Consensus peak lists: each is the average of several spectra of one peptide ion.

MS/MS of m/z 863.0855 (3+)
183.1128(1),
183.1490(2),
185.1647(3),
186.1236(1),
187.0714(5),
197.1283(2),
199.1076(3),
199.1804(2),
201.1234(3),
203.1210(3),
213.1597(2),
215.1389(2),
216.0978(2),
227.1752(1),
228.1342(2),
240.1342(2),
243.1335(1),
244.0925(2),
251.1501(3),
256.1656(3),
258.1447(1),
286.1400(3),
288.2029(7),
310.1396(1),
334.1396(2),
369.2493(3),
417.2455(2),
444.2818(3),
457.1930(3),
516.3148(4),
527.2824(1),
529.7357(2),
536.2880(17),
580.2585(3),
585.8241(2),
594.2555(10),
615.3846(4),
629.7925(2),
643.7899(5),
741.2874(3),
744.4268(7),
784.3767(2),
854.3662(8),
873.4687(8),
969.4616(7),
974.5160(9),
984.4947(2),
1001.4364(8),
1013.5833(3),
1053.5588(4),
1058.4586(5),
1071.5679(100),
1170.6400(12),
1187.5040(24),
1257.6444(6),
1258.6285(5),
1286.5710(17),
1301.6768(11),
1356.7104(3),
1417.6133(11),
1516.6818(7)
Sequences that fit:
1) LHN[Deamidated]MEDLFGEVMVPTEEVVEIR - firm, 99%
Modified residues: deamidation on N3
Share of listed intensity explained: 82%
Residues the ladder does not order: L1-H2, N3-D6, I21-R22
Assigned peaks: internal GE (187.0714) | internal VP (197.1283) | internal PT (199.1076) | internal EI-CO (215.1389) | internal EI (243.1335) | b2 (251.1501) | internal GEV (286.1400) | y2 (288.2029) | internal FGE (334.1396) | y3 (417.2455) | internal PTEE (457.1930) | y4 (516.3148) | y9-H2O++ (527.2824) | b9++ (529.7357) | y9++ (536.2880) | y10++ (585.8241) | b10++ (594.2555) | y5 (615.3846) | b11++ (643.7899) | b6 (741.2874) | y6 (744.4268) | b7 (854.3662) | y7 (873.4687) | y8 (974.5160) | b8 (1001.4364) | y9-H2O (1053.5588) | b9 (1058.4586) | y9 (1071.5679) | y10 (1170.6400) | b10 (1187.5040) | b11 (1286.5710) | y11 (1301.6768) | b12 (1417.6133) | b13 (1516.6818)

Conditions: The sample under study is from Escherichia coli. For these spectra the fragmentation method was HCD.